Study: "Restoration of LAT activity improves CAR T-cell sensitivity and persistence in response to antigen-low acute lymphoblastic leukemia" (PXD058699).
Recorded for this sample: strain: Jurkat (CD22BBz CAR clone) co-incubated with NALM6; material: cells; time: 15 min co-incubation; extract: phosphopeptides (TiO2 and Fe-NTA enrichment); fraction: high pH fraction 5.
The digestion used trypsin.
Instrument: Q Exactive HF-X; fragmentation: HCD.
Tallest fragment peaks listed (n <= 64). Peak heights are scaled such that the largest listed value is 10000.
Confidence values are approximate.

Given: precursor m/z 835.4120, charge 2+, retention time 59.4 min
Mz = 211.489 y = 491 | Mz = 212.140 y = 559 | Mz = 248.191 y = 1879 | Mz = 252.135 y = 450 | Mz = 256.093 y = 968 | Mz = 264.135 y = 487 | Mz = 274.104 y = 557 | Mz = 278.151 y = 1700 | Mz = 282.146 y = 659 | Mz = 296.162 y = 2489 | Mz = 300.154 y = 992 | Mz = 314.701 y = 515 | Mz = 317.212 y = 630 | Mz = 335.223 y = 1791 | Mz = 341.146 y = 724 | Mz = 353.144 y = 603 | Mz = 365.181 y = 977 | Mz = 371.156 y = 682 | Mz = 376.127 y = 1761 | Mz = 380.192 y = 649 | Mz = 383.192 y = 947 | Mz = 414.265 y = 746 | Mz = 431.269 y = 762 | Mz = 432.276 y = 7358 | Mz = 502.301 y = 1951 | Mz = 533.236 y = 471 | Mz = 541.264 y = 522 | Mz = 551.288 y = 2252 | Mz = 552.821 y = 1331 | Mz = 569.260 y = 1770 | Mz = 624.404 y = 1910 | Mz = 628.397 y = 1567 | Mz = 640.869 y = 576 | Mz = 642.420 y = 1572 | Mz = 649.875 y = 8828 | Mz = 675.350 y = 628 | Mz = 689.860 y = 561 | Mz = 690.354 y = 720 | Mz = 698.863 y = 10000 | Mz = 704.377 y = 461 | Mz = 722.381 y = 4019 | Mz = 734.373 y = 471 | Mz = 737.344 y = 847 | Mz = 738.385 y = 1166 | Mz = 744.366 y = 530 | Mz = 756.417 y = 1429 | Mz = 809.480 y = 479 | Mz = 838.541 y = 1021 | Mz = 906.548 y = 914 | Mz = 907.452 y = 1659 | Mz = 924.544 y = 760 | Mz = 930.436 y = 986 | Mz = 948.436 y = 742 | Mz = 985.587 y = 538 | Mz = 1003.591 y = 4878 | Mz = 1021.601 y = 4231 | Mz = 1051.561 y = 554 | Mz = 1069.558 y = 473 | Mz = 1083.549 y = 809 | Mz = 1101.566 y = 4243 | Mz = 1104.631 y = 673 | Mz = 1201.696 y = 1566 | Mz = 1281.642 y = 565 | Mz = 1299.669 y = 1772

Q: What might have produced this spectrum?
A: GESPPTPPGQPPIS[Phospho]PK[Label:2H(4)]
Confidence: almost certain, 99%

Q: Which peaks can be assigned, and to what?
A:
248.191 y2
252.135 int. PPG
256.093 b3-H2O
264.135 int. SPP-H2O
274.104 b3
278.151 int. PPT-H2O
282.146 int. SPP
296.162 int. PPT
317.212 y3-H3PO4
353.144 b4-H2O
371.156 b4
380.192 int. PPGQ
383.192 int. SPPT
502.301 y10-H3PO4^2
541.264 a6
551.288 y10^2
552.821 y11-H3PO4^2
569.260 b6
624.404 y6-H3PO4
649.875 y13-H3PO4^2
689.860 y13-H2O^2
690.354 y13-NH3^2
698.863 y13^2
704.377 y6-H2O
722.381 y6
809.480 y8-H3PO4
906.548 y9-H3PO4
907.452 y8
930.436 b10-H2O
948.436 b10
1003.591 y10-H3PO4
1083.549 y10-H2O
1101.566 y10
1104.631 y11-H3PO4
1201.696 y12-H3PO4
1281.642 y12-H2O
1299.669 y12

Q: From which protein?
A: Phosphatidylinositol 3,4,5-trisphosphate 5-phosphatase 1 (INPP5D, Q92835), residues 958 to 973.